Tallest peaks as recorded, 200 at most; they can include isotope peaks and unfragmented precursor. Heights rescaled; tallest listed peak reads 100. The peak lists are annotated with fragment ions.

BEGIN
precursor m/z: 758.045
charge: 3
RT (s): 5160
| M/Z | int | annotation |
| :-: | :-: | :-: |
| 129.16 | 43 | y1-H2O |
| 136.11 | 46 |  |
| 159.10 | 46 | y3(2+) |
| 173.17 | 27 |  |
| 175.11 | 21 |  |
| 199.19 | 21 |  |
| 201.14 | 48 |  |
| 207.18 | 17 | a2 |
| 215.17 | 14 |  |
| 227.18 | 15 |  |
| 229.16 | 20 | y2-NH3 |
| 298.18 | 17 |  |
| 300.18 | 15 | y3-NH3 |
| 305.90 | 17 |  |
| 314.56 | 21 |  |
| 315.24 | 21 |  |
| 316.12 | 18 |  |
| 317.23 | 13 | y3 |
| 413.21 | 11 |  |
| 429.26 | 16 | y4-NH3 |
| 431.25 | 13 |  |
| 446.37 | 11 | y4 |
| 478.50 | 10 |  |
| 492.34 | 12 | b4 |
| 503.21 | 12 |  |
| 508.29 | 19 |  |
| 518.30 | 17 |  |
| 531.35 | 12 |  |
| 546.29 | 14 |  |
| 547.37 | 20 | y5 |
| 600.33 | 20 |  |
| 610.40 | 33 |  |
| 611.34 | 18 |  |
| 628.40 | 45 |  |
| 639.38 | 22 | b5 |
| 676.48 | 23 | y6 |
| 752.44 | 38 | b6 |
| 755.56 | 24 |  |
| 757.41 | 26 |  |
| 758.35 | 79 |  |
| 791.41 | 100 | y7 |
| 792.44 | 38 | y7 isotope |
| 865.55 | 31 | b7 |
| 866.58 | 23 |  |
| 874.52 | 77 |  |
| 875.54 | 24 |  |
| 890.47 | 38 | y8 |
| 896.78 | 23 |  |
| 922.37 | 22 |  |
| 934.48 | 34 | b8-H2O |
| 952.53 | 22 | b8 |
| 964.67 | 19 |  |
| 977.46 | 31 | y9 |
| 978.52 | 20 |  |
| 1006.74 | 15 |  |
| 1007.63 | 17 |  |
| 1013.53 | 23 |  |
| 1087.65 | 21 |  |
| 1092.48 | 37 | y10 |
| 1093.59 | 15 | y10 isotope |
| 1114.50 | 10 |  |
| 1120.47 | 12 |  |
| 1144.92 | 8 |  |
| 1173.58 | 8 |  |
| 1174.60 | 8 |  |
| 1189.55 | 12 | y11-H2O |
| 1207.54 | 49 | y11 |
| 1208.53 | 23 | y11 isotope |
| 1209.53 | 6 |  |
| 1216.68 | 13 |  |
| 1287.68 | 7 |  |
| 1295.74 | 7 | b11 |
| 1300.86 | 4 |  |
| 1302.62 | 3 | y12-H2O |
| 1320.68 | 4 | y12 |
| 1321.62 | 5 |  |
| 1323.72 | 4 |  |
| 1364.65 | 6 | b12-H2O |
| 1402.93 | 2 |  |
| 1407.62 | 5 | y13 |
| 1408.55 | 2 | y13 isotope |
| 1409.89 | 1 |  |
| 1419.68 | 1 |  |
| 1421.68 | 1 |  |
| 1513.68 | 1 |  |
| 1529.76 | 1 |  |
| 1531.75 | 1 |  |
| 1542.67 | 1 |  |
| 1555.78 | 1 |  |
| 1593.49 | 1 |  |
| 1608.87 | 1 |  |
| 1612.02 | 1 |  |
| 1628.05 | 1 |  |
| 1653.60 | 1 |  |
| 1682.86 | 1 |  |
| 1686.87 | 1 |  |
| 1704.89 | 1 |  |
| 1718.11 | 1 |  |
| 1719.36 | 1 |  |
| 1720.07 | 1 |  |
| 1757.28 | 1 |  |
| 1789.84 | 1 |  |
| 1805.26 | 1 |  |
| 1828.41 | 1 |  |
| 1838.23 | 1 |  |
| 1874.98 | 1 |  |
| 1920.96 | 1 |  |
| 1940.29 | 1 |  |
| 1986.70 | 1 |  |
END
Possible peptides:
1. SFKEFLLSLDDSVDETEAVK	0.99
Modified residues: none
Chemical formula: C101H158N22O37
Matched intensity: 42%
Cleavages seen: 14 of 19
Source protein: Serrate RNA effector molecule homolog (Srrt, Q99MR6)
Organism: Mus musculus
Neutral mass: 2271.113 Da
Order not shown by the fragments: S1-E4, A18-K20

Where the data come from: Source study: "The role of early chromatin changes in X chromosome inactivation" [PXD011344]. Organism(s): Mus musculus. The sample: strain: TX1072 female embryonic stem cell line or derived clone; material: embryonic stem cell nuclear extract; extract: anti-FLAG immunoprecipitation, on-bead digest. Protease used: trypsin. Mass spectrometer: Orbitrap Fusion. Fragmentation method: HCD. Fragment m/z values are accurate only to about 0.5.